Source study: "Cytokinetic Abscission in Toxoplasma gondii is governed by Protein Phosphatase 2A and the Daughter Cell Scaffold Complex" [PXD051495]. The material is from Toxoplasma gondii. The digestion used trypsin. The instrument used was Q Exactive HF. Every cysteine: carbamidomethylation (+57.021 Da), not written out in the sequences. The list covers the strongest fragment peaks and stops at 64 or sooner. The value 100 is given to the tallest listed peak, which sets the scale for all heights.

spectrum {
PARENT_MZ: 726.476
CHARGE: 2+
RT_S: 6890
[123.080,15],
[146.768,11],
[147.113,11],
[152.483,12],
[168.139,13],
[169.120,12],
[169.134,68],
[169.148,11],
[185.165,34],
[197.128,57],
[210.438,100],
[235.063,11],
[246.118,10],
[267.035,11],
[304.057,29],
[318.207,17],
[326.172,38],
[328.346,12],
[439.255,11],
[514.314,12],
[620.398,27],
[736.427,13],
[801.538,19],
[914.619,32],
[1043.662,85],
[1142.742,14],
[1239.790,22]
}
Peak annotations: 147.113 (y1); 801.538 (y7); 914.619 (y8); 1043.662 (y9); 1142.742 (y10); 1239.790 (y11); 620.398 (y11++); 185.165 (a2); 326.172 (PVE internal); 439.255 (PVEI internal)
Possible sequences:
- IVPVEITLTLLLK (prob. 99%)
Calculated mass: 1450.9375 Da
Matched intensity: 41%
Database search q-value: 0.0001
Protein match: UMP-CMP kinase (TGME49_257740, A0A125YI06)
Residues: 279-291
Measured neutral mass: 1450.937 Da
Residues the ladder does not order: I1-V2, T7-L12